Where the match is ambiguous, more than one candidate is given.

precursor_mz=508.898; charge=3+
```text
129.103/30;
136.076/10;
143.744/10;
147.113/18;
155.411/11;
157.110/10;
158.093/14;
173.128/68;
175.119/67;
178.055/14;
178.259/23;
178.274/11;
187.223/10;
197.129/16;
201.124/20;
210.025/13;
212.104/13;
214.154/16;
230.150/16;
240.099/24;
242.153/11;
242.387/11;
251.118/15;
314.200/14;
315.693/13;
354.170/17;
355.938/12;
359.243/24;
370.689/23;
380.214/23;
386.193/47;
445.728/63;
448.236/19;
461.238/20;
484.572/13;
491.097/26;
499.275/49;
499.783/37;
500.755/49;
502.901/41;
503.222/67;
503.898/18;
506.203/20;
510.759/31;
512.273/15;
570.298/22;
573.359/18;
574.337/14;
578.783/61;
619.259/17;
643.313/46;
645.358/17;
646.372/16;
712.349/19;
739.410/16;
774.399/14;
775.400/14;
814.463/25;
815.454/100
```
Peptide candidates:
1. (pyro)-QQEHEMERDAIR | 0.99
Modifications: cyclisation to pyroglutamate on the N-terminus
Calculated mass: 1523.6787 Da
Backbone bonds with an ion: 9 of 11
Taxon: Mus musculus
Measured neutral mass: 1523.672 Da
Fragment ions:
```text
129.103/30 <unknown>;
136.076/10 <unknown>;
143.744/10 <unknown>;
147.113/18 <unknown>;
155.411/11 <unknown>;
157.110/10 <y1-H2O+>;
158.093/14 <y1-NH3+>;
173.128/68 <unknown>;
175.119/67 <y1+>;
178.055/14 <unknown>;
178.259/23 <unknown>;
178.274/11 <unknown>;
187.223/10 <unknown>;
197.129/16 <unknown>;
201.124/20 <unknown>;
210.025/13 <unknown>;
212.104/13 <a2+>;
214.154/16 <unknown>;
230.150/16 <unknown>;
240.099/24 <b2+>;
242.153/11 <unknown>;
242.387/11 <unknown>;
251.118/15 <unknown>;
314.200/14 <unknown>;
315.693/13 <y5++>;
354.170/17 <unknown>;
355.938/12 <unknown>;
359.243/24 <y3+>;
370.689/23 <unknown>;
380.214/23 <y6++>;
386.193/47 <y9+++>;
445.728/63 <y7++>;
448.236/19 <unknown>;
461.238/20 <unknown>;
484.572/13 <unknown>;
491.097/26 <unknown>;
499.275/49 <unknown>;
499.783/37 <unknown>;
500.755/49 <unknown>;
502.901/41 <precursor-H2O+++>;
503.222/67 <precursor-NH3+++>;
503.898/18 <unknown>;
506.203/20 <b4+>;
510.759/31 <unknown>;
512.273/15 <unknown>;
570.298/22 <unknown>;
573.359/18 <unknown>;
574.337/14 <unknown>;
578.783/61 <y9++>;
619.259/17 <b10++>;
643.313/46 <y10++>;
645.358/17 <unknown>;
646.372/16 <unknown>;
712.349/19 <unknown>;
739.410/16 <unknown>;
774.399/14 <unknown>;
775.400/14 <unknown>;
814.463/25 <unknown>;
815.454/100 <unknown>
```

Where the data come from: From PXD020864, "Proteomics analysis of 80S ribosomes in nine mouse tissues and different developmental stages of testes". Sample origin: Mus musculus. Sample conditions: material: kidney; time: adult; extract: 80S ribosome (monosome) proteins. Proteolytic enzyme: trypsin. The measurements used Orbitrap Fusion Lumos as the mass spectrometer and HCD for fragmentation.